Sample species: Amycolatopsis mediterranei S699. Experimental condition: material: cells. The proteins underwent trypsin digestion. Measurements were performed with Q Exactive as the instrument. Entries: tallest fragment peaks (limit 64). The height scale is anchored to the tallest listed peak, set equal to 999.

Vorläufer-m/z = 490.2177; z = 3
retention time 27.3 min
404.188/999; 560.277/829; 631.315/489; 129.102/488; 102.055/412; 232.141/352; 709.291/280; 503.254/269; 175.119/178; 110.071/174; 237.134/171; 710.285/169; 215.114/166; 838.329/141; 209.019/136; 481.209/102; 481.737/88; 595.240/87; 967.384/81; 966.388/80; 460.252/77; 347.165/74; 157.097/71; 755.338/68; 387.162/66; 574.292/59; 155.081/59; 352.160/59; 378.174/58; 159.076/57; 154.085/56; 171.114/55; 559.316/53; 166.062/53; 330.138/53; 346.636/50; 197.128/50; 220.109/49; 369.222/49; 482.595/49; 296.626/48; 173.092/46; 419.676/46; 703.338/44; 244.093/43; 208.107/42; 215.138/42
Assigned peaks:
175.119	y1 +R
347.165	y2 +D(+57.02)
404.188	y3 +G
503.254	y4 +V
560.277	y5 +G
631.315	y6 +A
237.134	b2 +VH
352.160	b3 +D
481.209	b4 +E
595.240	b5 +N
709.291	b6 +N
838.329	b7 +E
419.676	b7^2+
966.388	b9 +AG
330.138	y2-17
387.162	y3-17
346.636	b6-17^2+
129.102	int GV-28
157.097	int GV
244.093	int EN
102.055	E immonium
110.071	H immonium
967.384	b9 isotope
Peptide call: VHDENNEAGVGD(+57.02)R (65%)
Precursor neutral mass: 1467.631 Da